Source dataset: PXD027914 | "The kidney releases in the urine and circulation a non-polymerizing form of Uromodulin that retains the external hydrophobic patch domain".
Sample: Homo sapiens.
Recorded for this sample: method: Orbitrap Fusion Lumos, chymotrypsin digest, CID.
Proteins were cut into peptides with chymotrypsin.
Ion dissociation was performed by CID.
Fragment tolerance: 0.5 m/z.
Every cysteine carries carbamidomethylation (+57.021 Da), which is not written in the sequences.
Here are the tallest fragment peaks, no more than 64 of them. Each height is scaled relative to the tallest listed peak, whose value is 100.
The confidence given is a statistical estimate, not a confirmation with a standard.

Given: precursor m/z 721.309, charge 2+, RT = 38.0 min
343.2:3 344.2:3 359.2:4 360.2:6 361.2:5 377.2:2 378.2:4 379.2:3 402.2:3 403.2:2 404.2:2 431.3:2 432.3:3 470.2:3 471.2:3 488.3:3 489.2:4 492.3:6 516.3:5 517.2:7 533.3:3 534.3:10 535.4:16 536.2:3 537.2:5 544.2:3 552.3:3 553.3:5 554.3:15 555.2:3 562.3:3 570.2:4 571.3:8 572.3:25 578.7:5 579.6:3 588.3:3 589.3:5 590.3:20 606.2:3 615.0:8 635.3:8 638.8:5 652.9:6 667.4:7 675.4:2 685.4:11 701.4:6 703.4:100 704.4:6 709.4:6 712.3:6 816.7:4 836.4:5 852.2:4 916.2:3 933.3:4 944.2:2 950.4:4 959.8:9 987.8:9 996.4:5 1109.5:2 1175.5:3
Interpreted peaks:
m/z 703.4: b6-H2O or y6-H2O
m/z 635.3: y10²⁺
m/z 492.3: y4
m/z 996.4: y8
m/z 950.4: b8
m/z 933.3: b8-NH3
m/z 378.2: y3-NH3
m/z 1175.5: b10
m/z 1109.5: y9
Rank 1: TACLCDDNPKTF
Match confidence: 0.99
Competing matches: -
Modified residues: only the fixed ones
Monoisotopic mass: 1440.6014 Da
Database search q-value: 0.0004
From protein: Prolactin-inducible protein (PIP, P12273)
Position in protein: 87-98
Neutral mass: 1440.603 Da
Residues the ladder does not order: T1-A2, C5-N8, P9-K10, T11-F12